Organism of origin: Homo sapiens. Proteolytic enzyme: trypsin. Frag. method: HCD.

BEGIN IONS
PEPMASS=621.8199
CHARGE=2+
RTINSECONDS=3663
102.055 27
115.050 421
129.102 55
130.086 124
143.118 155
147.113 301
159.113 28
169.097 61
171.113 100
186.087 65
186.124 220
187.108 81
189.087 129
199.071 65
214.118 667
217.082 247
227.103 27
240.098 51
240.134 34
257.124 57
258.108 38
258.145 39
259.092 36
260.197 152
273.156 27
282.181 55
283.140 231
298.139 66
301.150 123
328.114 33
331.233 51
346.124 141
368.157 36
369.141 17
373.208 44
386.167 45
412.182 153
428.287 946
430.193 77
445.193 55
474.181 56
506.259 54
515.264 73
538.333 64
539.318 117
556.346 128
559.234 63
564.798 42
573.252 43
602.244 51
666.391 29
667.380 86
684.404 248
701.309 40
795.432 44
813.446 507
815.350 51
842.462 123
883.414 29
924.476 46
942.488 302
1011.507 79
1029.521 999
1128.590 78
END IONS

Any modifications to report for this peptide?
Yes. On the peptide: carbamylation on the N-terminus.

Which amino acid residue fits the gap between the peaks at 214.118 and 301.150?
Gap of 87.032 observed, consistent with residue mass 87.032 for serine (S).

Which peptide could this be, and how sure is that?
[Carbamyl]-AVSEEQQPALK (confident)

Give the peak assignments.
147.113: y1+, 260.197: y2+, 331.233: y3+, 428.287: y4+, 556.346: y5+, 684.404: y6+, 813.446: y7+, 942.488: y8+, 1029.521: y9+, 515.264: y9++, 1128.590: y10+, 564.798: y10++, 115.050: b1+, 214.118: b2+, 301.150: b3+, 430.193: b4+, 559.234: b5+, 815.350: b7+, 129.102: y1-H2O+, 130.086: y1-NH3+, 539.318: y5-NH3+, 667.380: y6-NH3+, 795.432: y7-H2O+, 924.476: y8-H2O+, 1011.507: y9-H2O+, 506.259: y9-H2O++, 283.140: b3-H2O+, 412.182: b4-H2O+, 186.124: a2+, 273.156: a3+, 159.113: internal VS-CO, 169.097: internal PA, 187.108: internal VS, 189.087: internal SE-CO, 199.071: internal SE-H2O, 217.082: internal SE, 240.098: internal EQ-H2O, 257.124: internal QQ, 258.108: internal EQ, 259.092: internal EE, 282.181: internal PAL, 328.114: internal SEE-H2O, 346.124: internal SEE, 368.157: internal EQQ-H2O, 386.167: internal EQQ, 445.193: internal VSEE, 474.181: internal SEEQ, 102.055: immonium E

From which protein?
ATP-binding cassette sub-family F member 1 (ABCF1, Q8NE71), residues 164 to 174.

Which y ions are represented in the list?
y1, y2, y3, y4, y5, y6, y7, y8, y9 and y10.

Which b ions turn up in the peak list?
b1, b2, b3, b4, b5 and b7.